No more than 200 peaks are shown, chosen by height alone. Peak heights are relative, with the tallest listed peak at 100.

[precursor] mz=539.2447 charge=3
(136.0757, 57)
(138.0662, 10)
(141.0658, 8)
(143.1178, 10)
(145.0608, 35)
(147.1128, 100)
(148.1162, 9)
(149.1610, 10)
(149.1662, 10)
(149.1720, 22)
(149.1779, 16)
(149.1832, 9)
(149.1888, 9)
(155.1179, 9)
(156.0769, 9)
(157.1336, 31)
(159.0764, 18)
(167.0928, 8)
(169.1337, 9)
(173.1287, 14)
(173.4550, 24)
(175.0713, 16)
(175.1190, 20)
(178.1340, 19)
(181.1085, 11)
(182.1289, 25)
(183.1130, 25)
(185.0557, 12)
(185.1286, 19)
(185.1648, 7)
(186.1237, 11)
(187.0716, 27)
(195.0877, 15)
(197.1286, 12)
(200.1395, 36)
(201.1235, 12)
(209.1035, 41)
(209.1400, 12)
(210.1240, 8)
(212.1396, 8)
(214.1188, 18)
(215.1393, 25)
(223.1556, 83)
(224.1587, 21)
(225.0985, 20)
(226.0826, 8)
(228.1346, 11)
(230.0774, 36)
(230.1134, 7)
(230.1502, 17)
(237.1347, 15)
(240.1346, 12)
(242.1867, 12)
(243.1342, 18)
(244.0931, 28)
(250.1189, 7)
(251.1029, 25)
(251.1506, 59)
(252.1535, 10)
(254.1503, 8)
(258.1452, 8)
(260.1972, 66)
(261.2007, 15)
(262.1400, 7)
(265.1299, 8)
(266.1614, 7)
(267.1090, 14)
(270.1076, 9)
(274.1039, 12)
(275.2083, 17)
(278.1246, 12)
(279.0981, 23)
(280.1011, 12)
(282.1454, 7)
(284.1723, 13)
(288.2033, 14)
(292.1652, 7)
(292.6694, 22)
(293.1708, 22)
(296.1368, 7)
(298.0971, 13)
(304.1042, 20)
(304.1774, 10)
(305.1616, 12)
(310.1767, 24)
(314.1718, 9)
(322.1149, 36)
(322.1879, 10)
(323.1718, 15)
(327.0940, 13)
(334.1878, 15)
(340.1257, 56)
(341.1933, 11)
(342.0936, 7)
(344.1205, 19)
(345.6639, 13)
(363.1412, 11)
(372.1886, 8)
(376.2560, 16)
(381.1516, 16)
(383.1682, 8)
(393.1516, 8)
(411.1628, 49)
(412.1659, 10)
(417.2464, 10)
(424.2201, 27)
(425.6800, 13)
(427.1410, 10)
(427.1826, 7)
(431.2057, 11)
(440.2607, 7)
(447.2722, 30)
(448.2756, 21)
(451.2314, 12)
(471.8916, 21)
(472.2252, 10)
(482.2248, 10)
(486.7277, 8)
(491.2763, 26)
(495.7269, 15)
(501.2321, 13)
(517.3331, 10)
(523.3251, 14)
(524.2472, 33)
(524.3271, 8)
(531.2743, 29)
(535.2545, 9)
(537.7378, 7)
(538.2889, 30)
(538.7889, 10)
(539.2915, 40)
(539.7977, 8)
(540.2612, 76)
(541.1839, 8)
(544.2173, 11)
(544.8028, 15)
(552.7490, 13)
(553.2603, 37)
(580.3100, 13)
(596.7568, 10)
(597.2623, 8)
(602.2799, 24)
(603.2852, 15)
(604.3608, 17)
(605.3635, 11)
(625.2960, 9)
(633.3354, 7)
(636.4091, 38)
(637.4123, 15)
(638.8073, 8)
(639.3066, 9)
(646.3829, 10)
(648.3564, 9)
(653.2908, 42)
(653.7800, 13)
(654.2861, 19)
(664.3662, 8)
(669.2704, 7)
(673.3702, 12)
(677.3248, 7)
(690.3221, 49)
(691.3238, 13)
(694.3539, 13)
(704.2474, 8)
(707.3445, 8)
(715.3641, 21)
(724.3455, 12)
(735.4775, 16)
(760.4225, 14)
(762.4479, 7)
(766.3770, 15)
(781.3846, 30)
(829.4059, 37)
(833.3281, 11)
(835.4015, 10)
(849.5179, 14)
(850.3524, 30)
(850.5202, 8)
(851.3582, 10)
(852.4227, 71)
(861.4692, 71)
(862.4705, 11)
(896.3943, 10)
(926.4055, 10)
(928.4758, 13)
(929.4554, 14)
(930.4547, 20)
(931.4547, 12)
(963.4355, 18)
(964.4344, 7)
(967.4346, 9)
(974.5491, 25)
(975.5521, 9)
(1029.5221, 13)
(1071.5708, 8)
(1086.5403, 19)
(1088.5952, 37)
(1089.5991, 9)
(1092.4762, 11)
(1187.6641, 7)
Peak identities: 147.11 y1 | 310.18 y2 | 424.22 y3 | 553.26 y4 | 690.32 y5 | 345.66 y5++ | 850.35 y6 | 425.68 y6++ | 963.44 y7 | 482.22 y7++ | 1092.48 y8 | 638.81 y10++ | 471.89 y11+++ | 340.13 b3 | 411.16 b4 | 524.25 b5 | 653.29 b6 | 766.38 b7 | 926.41 b8 | 596.76 b10++ | 653.78 b11++ | 292.17 y2-H2O | 535.25 y4-H2O | 833.33 y6-NH3 | 185.06 b2-H2O | 322.11 b3-H2O | 393.15 b4-H2O | 175.07 a2 | 383.17 a4 | 625.30 a6 | 278.12 internal SHA-H2O | 296.14 internal SHA | 314.17 internal ALE | 322.19 internal HAL | 363.14 internal HEN-H2O | 381.15 internal HEN | 427.14 internal C(+57.02)HE | 451.23 internal HALE | 541.18 internal C(+57.02)HEN | 544.22 internal HENY | 136.08 imm Y | 148.12 y1 isotope | 412.17 b4 isotope | 472.23 y11+++ isotope | 597.26 b10++ isotope | 639.31 y10++ isotope | 654.29 b11++ isotope | 691.32 y5 isotope | 851.36 y6 isotope | 964.43 y7 isotope
First choice: DSHALELC(+57.02)HENYK (confidence 0.99)
Theoretical neutral mass: 1614.7097 Da
Intensity explained: 27%
Cleavages seen: 11 of 12
Protein's organism: Fusobacterium nucleatum
Residues whose order the peaks leave open: D1-S2
Likely interfering peptide: DNNVLFTKK (2+, m/z 539.80): 230.08 b2 | 275.21 y2 | 344.12 b3 | 376.26 y3 | 523.33 y4 | 636.41 y5 | 735.48 y6 | 849.52 y7

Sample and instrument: The sample derives from Fusobacterium nucleatum subsp. nucleatum ATCC 23726. Sample details: strain: ATCC 23726; material: cells; genome: NZ_CP028109.1. Proteins were cut into peptides with trypsin. These are HCD spectra acquired on Orbitrap Fusion.